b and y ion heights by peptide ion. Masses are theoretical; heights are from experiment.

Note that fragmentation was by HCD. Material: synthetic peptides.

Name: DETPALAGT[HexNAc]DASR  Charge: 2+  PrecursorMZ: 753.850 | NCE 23
245.077 | 26 (b2)
262.151 | 2 (y2)
333.188 | 5 (y3)
346.124 | 36 (b3)
448.215 | 4 (y4)
514.214 | 8 (b5)
581.291 | 100 (y10^2)
627.298 | 21 (b6)
631.815 | 12 (y11^2)
698.336 | 19 (b7)
752.342 | 3 (y5)
755.357 | 1 (b8)
809.364 | 31 (y6)
880.401 | 31 (y7)
993.485 | 13 (y8)
1064.522 | 4 (y9)
1161.575 | 38 (y10)
1262.622 | 3 (y11)

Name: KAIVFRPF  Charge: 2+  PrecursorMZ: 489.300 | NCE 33
200.139 | 32 (b2)
263.139 | 23 (y2)
313.223 | 23 (b3)
358.234 | 4 (b6^2)
412.292 | 9 (b4)
419.240 | 9 (y3)
566.309 | 49 (y4)
665.377 | 72 (y5)
715.461 | 4 (b6)
778.461 | 94 (y6)
849.498 | 100 (y7)

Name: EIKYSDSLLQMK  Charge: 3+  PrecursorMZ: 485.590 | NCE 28
136.075 | 5 (immonium Y)
147.113 | 8 (y1)
243.134 | 2 (b2)
260.152 | 9 (y4^2)
278.153 | 22 (y2)
316.694 | 5 (y5^2)
360.210 | 2 (y6^2)
406.212 | 20 (y3)
519.296 | 100 (y4)
534.292 | 1 (b4)
589.309 | 2 (b10^2)
606.818 | 8 (y10^2)
621.324 | 1 (b5)
632.380 | 22 (y5)
663.360 | 2 (y11^2)
719.412 | 11 (y6)
736.351 | 3 (b6)
823.383 | 6 (b7)
834.439 | 3 (y7)
936.467 | 2 (b8)
1084.534 | 1 (y9)

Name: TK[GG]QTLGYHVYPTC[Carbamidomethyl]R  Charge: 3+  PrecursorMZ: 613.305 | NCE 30
175.119 | 16 (y1)
344.193 | 19 (b2)
466.724 | 30 (y7^2)
472.251 | 16 (b3)
522.267 | 39 (b8^2)
533.250 | 90 (y4)
548.256 | 5 (y8^2)
571.801 | 16 (b9^2)
576.766 | 20 (y9^2)
633.308 | 31 (y10^2)
683.832 | 58 (y11^2)
686.383 | 6 (b5)
696.313 | 100 (y5)
743.405 | 6 (b6)
747.862 | 86 (y12^2)
795.382 | 70 (y6)
906.468 | 15 (b7)
932.441 | 22 (y7)
1152.526 | 10 (y9)

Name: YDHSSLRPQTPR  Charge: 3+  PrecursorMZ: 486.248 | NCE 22
279.098 | 10 (b2)
299.669 | 2 (y5^2)
377.720 | 4 (y6^2)
416.156 | 21 (b3)
430.206 | 8 (b7^2)
434.262 | 6 (y7^2)
477.778 | 29 (y8^2)
503.188 | 6 (b4)
521.294 | 100 (y9^2)
589.823 | 63 (y10^2)
593.286 | 2 (b10^2)
598.331 | 6 (y5)
647.337 | 21 (y11^2)

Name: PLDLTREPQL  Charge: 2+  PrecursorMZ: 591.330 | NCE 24
132.102 | 22 (y1)
211.144 | 61 (b2)
260.160 | 5 (y2)
326.171 | 49 (b3)
357.213 | 34 (y3)
413.227 | 2 (b7^2)
439.255 | 18 (b4)
461.753 | 8 (b8^2)
486.256 | 7 (y4)
525.783 | 97 (b9^2)
540.303 | 8 (b5)
542.803 | 4 (y9^2)
642.357 | 18 (y5)
696.404 | 12 (b6)
743.405 | 40 (y6)
825.446 | 30 (b7)
856.489 | 24 (y7)
922.499 | 5 (b8)
971.516 | 100 (y8)
1050.558 | 7 (b9)
1084.600 | 24 (y9)

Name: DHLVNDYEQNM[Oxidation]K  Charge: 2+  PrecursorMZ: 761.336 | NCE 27
147.113 | 3 (y1)
253.093 | 100 (b2)
294.148 | 5 (y2)
366.177 | 90 (b3)
408.191 | 10 (y3)
465.246 | 40 (b4)
536.250 | 10 (y4)
579.289 | 9 (b5)
614.765 | 1 (b10^2)
635.293 | 2 (y10^2)
665.292 | 8 (y5)
688.283 | 3 (b11^2)
694.315 | 15 (b6)
703.822 | 18 (y11^2)
828.356 | 15 (y6)
857.379 | 5 (b7)
943.383 | 11 (y7)
986.421 | 9 (b8)
1057.426 | 46 (y8)
1114.480 | 6 (b9)
1156.494 | 40 (y9)
1228.523 | 3 (b10)
1269.578 | 28 (y10)
1375.558 | 2 (b11)

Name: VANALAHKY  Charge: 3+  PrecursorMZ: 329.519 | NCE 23
171.113 | 11 (b2)
182.081 | 6 (y1)
310.176 | 12 (y2)
316.182 | 5 (y5^2)
351.700 | 10 (y6^2)
356.193 | 3 (b4)
408.722 | 41 (y7^2)
444.240 | 100 (y8^2)
447.235 | 12 (y3)
518.272 | 29 (y4)
631.356 | 24 (y5)
702.393 | 25 (y6)